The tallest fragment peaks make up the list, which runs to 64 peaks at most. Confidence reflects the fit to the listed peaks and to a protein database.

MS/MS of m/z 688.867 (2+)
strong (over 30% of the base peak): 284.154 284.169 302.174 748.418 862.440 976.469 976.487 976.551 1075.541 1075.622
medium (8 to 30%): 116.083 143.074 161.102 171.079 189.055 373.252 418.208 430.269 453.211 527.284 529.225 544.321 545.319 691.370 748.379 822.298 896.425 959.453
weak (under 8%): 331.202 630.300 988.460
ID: STLVNNGFNVGVR
Certainty: 99%
Mods: none
Formula: C59H97N19O19
Calculated mass: 1375.7208 Da
Explained intensity: 53%
Bond coverage: 8 of 12
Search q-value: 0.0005
Precursor neutral mass: 1375.719 Da
Order taken from the database: S1-L3, G11-R13
Assigned peaks:
171.079 → b(2)-H2O
284.154 → b(3)-H2O
302.174 → b(3)
331.202 → y(3)
418.208 → GFNV internal
430.269 → y(4)
527.284 → y(5)-NH3
544.321 → y(5)
691.370 → y(6)
748.418 → y(7)
862.440 → y(8)
959.453 → y(9)-NH3
976.487 → y(9)
1075.541 → y(10)

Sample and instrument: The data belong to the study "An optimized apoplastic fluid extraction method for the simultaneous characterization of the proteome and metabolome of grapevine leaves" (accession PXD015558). Organism(s): Vitis vinifera. Apoplastic fluid from vacuum-infiltrated leaves; proteins precipitated with ammonium acetate in methanol, separated by 1D gel into two fractions, in-gel trypsin digestion; nanoLC425 Eksigent coupled to a TripleTOF 6600, search against NCBI Vitis vinifera. Sample details: material: leaf apoplastic fluid; extract: apoplastic proteins, methanol/ammonium acetate precipitated, in-gel trypsin digest. Digestion: trypsin. MS used: TripleTOF 6600.